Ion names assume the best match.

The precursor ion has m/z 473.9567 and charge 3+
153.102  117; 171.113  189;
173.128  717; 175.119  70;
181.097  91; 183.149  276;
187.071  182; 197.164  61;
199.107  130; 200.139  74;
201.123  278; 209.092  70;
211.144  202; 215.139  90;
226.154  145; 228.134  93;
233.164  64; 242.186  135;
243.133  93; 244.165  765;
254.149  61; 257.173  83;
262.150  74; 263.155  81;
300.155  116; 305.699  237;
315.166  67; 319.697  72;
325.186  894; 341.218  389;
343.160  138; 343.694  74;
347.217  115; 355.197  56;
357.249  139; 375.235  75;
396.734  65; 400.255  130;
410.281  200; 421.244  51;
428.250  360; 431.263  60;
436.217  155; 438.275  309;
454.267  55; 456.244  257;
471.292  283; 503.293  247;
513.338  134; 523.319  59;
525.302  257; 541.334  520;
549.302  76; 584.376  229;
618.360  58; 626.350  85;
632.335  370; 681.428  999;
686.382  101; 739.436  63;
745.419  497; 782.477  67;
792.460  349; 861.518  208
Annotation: 244.165 (y2), 357.249 (y3), 471.292 (y4), 584.376 (y5), 681.428 (y6), 341.218 (y6^2), 782.477 (y7), 242.186 (b2), 428.250 (b4), 541.334 (b5), 319.697 (b6^2), 739.436 (b7), 226.154 (y2-18), 454.267 (y4-17), 861.518 (y8-18), 431.263 (y8-18^2), 523.319 (b5-18), 400.255 (a4), 513.338 (a5), 300.155 (internal GEI), 315.166 (internal KGE), 325.186 (internal PIN)
Proposed peptide: LKGEIPTPINLPK (very high)
Modifications: none | Formula: C66H114N16O18 | Theoretical neutral mass: 1418.8497 Da | Error: -1.0 ppm | Matched intensity: 46% | Backbone bonds with an ion: 9 of 12 | Source protein: Oligopeptide/dipeptide ABC transporter, ATP-binding protein (SPO3778, Q5LLY7) | Location: 287-299 | Residues whose order the peaks leave open: L1-K2, G3-E4, P12-K13

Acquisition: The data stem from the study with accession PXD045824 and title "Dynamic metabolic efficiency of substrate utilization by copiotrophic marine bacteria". Organisms in this study: Alteromonas macleodii and Ruegeria pomeroyi DSS-3. Conditions of this sample: strain: DSS-3; material: cells; medium: acetate. Cleavage enzyme: trypsin. These spectra were measured on Orbitrap Fusion.